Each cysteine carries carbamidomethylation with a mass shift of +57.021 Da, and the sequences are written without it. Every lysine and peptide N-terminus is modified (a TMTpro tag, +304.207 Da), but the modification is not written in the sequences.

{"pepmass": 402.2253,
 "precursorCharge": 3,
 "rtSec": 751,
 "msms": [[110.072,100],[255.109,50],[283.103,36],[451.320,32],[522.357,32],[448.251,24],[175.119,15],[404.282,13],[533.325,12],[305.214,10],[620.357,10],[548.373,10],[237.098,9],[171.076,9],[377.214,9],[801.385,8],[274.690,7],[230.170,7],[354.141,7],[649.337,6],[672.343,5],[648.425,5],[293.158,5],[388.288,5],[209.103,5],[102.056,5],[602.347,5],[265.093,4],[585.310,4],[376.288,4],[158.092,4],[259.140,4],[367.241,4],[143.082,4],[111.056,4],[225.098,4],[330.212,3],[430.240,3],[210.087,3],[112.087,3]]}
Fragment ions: 175.119 [y1 +R] | 377.214 [y3 +TT] | 448.251 [y4 +A] | 585.310 [y5 +H] | 293.158 [y5^2] | 672.343 [y6 +S] | 801.385 [y7 +E] | 404.282 [b1 +V] | 533.325 [b2 +E] | 620.357 [b3 +S] | 158.092 [y1-17] | 259.140 [y2-17] | 430.240 [y4-18] | 602.347 [b3-18] | 376.288 [a1] | 209.103 [internal-HA] | 225.098 [internal-SH] | 354.141 [internal-ESH] | 102.056 [imm(E)] | 110.072 [imm(H)] | 112.087 [imm(R-17)] | 305.214 [cleaved tag]
Leading candidate: VESHATTR
Certainty: secure
Calculated mass: 1203.6532 Da; Explained intensity: 53%; Bonds covered: 6 of 7; Measured neutral mass: 1203.654 Da; Residues the ladder does not order: none

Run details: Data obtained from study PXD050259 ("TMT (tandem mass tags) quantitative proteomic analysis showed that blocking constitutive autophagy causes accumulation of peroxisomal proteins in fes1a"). The sample was taken from Arabidopsis thaliana. The sample: material: seedlings; medium: MS solid medium. Peptides were generated by digestion with trypsin. Acquisition details: instrument Q Exactive HF, fragmentation HCD.